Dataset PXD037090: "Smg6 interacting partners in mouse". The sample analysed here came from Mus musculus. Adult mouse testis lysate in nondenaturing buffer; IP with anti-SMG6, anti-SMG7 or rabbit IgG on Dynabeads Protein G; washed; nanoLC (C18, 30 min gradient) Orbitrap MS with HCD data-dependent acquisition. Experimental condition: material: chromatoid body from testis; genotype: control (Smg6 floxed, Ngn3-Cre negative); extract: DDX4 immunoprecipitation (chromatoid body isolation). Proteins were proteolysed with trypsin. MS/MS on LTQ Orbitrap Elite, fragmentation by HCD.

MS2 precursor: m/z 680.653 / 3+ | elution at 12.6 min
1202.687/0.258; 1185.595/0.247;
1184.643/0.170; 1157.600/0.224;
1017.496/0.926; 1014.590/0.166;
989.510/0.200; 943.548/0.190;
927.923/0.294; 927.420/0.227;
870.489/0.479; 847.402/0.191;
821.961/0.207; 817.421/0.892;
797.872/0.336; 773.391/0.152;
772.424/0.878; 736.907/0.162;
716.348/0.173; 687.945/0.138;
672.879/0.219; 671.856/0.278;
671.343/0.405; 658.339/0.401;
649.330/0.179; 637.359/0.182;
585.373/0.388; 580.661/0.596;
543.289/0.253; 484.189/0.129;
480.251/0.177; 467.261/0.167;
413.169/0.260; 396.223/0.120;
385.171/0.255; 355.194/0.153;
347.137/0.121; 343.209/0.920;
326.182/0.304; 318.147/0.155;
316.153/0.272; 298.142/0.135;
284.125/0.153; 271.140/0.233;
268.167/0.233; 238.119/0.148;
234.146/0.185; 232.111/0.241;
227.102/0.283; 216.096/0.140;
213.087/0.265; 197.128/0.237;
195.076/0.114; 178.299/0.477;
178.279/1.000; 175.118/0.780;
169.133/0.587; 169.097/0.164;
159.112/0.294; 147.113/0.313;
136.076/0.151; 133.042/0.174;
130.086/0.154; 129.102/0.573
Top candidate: SVC[+57.0215]VYGGGDRDGQIQDVSK [highly likely, 90%]
Modified residues: carbamidomethylation on C3
Molecular formula: C83H134N26O32S
Calculated mass: 2038.9378 Da
Intensity explained: 17%
Backbone bonds with an ion: 6 of 18
Protein: RNA helicase (Ddx43, D3Z6P9)
Position in protein: 344-362
Species: Mus musculus
Observed mass: 2038.937 Da
Residues whose order the peaks leave open: S1-V2, G6-V17
Explained peaks: 129.102 = y1-H2O | 130.086 = y1-NH3 | 133.042 = imm C(cam) | 136.076 = imm Y | 147.113 = y1 | 159.112 = a2 | 169.097 = b2-H2O | 234.146 = y2 | 347.137 = b3 | 716.348 = y14++ | 797.872 = y15++ | 847.402 = y16++ | 927.420 = y17++ | 927.923 = y17++ 13C